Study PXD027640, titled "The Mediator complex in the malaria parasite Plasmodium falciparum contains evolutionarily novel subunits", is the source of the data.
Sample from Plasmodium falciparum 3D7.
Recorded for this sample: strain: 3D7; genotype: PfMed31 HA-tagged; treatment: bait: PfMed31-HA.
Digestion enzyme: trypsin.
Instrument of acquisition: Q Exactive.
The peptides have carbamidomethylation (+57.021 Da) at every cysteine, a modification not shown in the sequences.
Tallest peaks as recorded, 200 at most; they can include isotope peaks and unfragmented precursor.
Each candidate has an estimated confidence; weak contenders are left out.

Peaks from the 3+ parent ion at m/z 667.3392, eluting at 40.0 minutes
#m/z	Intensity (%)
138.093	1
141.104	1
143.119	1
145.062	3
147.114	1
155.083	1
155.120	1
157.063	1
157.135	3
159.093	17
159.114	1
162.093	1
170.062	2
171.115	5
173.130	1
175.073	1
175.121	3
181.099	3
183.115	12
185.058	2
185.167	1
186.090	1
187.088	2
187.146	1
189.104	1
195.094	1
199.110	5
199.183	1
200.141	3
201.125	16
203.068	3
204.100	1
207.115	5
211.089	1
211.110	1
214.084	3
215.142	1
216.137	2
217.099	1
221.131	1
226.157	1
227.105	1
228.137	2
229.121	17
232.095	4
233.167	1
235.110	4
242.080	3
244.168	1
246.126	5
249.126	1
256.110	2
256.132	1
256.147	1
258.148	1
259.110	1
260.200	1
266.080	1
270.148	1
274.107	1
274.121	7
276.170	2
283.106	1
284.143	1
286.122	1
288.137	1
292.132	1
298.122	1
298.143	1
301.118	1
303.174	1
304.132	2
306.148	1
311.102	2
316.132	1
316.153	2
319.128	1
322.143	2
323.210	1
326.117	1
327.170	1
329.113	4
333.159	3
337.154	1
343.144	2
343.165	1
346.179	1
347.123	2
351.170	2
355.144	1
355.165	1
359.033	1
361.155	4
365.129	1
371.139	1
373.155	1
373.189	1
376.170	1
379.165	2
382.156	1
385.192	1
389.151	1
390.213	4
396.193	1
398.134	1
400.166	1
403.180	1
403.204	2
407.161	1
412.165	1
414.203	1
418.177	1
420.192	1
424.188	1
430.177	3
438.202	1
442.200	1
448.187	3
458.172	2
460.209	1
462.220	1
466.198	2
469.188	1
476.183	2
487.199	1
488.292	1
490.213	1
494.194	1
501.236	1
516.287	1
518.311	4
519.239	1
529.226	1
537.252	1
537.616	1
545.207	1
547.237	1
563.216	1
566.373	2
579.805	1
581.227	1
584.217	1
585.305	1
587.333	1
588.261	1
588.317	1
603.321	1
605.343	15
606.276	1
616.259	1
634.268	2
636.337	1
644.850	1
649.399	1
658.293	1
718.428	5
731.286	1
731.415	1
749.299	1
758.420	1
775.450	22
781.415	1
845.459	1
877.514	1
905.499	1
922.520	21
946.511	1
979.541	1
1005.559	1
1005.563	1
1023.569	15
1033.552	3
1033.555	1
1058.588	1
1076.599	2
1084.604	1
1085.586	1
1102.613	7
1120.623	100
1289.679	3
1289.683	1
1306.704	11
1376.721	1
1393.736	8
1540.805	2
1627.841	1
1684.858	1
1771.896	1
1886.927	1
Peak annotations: 175.121 y1 | 276.170 y2 | 390.213 y3 | 518.311 y4 | 605.343 y5 | 303.174 y5 2+ | 718.428 y6 | 775.450 y7 | 922.520 y8 | 1023.569 y9 | 1120.623 y10 | 1306.704 y11 | 1393.736 y12 | 1540.805 y13 | 1627.841 y14 | 1684.858 y15 | 1771.896 y16 | 1886.927 y17 | 229.121 b2 | 316.153 b3 | 460.209 b5 | 373.189 y3-NH3 | 587.333 y5-H2O | 588.317 y5-NH3 | 758.420 y7-NH3 | 905.499 y8-NH3 | 1005.559 y9-H2O | 1102.613 y10-H2O | 1289.679 y11-NH3 | 644.850 y11-H2O 2+ | 1376.721 y12-NH3 | 211.110 b2-H2O | 298.143 b3-H2O | 355.165 b4-H2O | 442.200 b5-H2O | 201.125 a2 | 143.119 int GI-CO | 145.062 int SG | 171.115 int GI | 175.073 int DS-CO | 181.099 int PT-H2O | 185.058 int DS-H2O | 199.110 int PT | 203.068 int DS | 207.115 int SF-CO | 214.084 int SGS-H2O | 216.137 int SK | 217.099 int SF-H2O | 221.131 int TF-CO | 232.095 int SGS | 235.110 int SF | 246.126 int SW-CO | 249.126 int TF | 256.110 int SW-H2O | 256.147 int WP-CO | 258.148 int GIS | 274.121 int SW | 284.143 int WP | 288.137 int TFG-H2O | 292.132 int GSF | 304.132 int SFS-H2O | 306.148 int TFG | 322.143 int SFS | 346.179 int PTF | 347.123 int DSGS | 379.165 int SGSF | 385.192 int WPT | 403.204 int PTFG | 516.287 int PTFGI | 603.321 int PTFGIS | 159.093 Imm-W
Peptide candidates: {"LDSGSFSWPTFGISKNTR": "90%"}
Modified residues: none | Theoretical neutral mass: 1998.9799 Da | Error: +7.9 ppm | Intensity explained: 73% | Bond coverage: 17 of 17 | Source protein: 40S ribosomal protein S8 (PF3D7_1408600, Q8IM10)